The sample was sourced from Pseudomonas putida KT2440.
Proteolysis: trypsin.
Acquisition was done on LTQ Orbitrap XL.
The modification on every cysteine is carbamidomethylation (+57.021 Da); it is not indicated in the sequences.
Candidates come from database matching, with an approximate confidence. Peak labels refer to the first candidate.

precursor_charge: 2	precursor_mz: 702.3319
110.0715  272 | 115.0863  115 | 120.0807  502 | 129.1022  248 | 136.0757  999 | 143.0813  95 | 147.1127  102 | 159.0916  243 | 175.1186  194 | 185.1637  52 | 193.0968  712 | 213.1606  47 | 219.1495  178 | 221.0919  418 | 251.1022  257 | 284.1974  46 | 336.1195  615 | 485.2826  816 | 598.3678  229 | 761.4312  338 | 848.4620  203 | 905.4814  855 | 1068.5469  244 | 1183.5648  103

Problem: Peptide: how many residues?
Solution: 12 residues.

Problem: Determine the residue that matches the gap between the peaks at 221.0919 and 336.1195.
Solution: Subtraction gives 115.0276, which matches the residue mass of aspartate (D) (115.0269).

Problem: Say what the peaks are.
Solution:
ion	m/z
immonium Y	136.0757
y1	175.1186
a2	193.0968
b2	221.0919
internal SY	251.1022
b3	336.1195
y4	485.2826
y5	598.3678
y6	761.4312
y7	848.4620
y8	905.4814
y9	1068.5469
y10	1183.5648

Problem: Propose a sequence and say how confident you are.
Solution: GYDYGSYLPNVR
ID confidence: 99%

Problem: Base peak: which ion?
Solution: mz=136.0757; ion=immonium Y; description=the immonium ion of tyrosine